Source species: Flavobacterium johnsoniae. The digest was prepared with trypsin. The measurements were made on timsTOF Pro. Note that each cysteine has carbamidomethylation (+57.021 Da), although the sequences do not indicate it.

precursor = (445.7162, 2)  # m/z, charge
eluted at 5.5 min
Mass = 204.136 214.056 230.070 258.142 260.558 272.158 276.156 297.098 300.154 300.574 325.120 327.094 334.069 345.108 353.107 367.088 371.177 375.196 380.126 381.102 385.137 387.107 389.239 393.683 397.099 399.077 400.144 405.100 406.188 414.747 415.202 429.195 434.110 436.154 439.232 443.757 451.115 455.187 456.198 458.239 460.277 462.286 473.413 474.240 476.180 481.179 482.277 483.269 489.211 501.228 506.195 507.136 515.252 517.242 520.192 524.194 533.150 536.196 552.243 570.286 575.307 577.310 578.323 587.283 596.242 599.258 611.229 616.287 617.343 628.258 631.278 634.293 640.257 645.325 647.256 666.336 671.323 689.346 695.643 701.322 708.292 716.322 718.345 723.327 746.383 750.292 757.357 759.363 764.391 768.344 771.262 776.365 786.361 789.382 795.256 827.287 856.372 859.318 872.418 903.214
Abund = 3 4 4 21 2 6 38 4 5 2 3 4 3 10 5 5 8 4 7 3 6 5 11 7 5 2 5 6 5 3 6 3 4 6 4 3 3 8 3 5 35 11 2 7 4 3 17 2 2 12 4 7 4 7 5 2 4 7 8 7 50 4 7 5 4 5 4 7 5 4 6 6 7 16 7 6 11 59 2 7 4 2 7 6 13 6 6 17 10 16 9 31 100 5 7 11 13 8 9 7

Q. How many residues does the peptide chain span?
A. The peptide is 8 residues long.

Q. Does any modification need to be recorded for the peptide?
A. No reportable modification.

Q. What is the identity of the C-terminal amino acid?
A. It is lysine (K).

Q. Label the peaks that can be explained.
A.
| m/z | ion |
|---|---|
| 276.156 | y2 +EK |
| 389.239 | y3 +L |
| 460.277 | y4 +A |
| 575.307 | y5 +D |
| 689.346 | y6 +N |
| 258.142 | y2-H2O |
| 300.154 | internal DAL |
| 429.195 | internal DALE |

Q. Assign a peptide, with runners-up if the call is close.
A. NSNDALEK
Estimated confidence: firm
Lower-ranked matches: none close

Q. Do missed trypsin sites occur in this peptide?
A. Zero missed sites.

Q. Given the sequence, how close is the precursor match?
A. Referenced to the computed m/z of 445.7143, the error is +4.2 ppm.

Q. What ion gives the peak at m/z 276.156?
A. mz=276.156; ion=y2; description=the last 2 residues (EK), charge 1+

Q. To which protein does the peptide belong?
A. Chemotaxis protein MotB (SAMN05444388_10823, A0A1M6PAU9), residues 101 to 108.